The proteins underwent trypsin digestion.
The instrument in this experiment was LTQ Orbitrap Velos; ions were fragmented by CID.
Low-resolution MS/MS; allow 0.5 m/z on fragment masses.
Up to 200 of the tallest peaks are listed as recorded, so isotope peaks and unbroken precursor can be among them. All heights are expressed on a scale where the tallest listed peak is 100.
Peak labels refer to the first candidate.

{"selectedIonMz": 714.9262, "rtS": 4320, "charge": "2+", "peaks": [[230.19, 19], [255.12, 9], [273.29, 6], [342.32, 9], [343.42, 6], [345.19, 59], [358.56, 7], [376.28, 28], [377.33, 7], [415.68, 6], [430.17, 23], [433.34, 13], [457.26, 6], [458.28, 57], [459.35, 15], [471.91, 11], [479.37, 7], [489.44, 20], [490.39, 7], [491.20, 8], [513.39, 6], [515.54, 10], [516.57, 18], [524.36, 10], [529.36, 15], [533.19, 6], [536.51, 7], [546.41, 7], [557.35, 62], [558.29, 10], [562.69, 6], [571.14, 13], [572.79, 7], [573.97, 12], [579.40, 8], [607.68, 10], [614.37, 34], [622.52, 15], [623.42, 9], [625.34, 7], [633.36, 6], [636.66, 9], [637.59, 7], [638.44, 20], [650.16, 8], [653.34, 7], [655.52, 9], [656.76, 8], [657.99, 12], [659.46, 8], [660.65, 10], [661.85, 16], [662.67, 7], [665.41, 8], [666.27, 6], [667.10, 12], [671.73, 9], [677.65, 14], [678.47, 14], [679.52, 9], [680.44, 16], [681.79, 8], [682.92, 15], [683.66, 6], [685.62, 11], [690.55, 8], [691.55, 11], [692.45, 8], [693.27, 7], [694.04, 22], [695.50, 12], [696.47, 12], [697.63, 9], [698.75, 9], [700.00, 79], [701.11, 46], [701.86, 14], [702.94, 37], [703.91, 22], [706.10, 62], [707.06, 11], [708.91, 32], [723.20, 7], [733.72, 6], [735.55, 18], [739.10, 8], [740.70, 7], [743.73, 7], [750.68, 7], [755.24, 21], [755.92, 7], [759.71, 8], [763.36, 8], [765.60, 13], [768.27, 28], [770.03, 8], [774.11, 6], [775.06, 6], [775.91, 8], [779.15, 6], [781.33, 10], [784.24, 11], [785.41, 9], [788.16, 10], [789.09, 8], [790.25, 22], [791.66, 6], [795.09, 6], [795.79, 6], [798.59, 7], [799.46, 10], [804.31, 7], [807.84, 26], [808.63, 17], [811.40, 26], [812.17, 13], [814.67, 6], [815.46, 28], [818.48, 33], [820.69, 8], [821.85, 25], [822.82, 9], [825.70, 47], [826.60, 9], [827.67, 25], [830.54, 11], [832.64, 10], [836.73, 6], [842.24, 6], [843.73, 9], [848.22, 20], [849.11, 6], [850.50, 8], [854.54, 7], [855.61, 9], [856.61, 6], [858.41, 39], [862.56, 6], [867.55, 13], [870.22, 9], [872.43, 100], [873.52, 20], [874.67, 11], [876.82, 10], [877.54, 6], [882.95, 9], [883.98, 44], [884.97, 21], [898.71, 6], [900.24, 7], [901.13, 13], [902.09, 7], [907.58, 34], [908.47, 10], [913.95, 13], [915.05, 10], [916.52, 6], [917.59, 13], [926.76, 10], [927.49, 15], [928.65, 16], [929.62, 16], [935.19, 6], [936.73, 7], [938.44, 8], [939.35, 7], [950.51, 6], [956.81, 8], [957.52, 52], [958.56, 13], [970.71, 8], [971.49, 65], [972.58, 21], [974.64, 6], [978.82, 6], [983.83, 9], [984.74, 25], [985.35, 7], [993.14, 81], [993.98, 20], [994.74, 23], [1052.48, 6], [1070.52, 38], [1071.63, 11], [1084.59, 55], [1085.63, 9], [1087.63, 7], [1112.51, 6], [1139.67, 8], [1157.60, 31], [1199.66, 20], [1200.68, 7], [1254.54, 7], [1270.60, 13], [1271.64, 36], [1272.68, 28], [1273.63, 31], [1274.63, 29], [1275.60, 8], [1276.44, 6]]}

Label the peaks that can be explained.
y7	815.46
y8 +G	872.43
y9 +V	971.49
y10 +L	1084.59
b1 +(tmt)-D	345.19
b2 +L	458.28
b3 +V	557.35
b4 +G	614.37
b6 +PF	858.41
b7 +V	957.52
b8 +L	1070.52
b9 +S	1157.60
y2-NH3	255.12
b9-H2O	1139.67
a2	430.17
a3	529.36
parent-H2O++	706.10
b2 isotope	459.35
b3 isotope	558.29
y8 isotope	873.52
b7 isotope	958.56
y9 isotope	972.58
b8 isotope	1071.63
y10 isotope	1085.63

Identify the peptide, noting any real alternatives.
(tmt)-DLVGPFVLSPR [very strong]

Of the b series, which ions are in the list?
b1, b2, b3, b4, b6, b7, b8 and b9.

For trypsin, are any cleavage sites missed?
There are none.

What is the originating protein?
NAD-dependent protein deacetylase sirtuin-3 (Sirt3, Q8R104), residues 281 to 291.

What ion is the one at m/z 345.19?
That's b1 at m/z 345.19, in other words the first residue (D), charge 1+.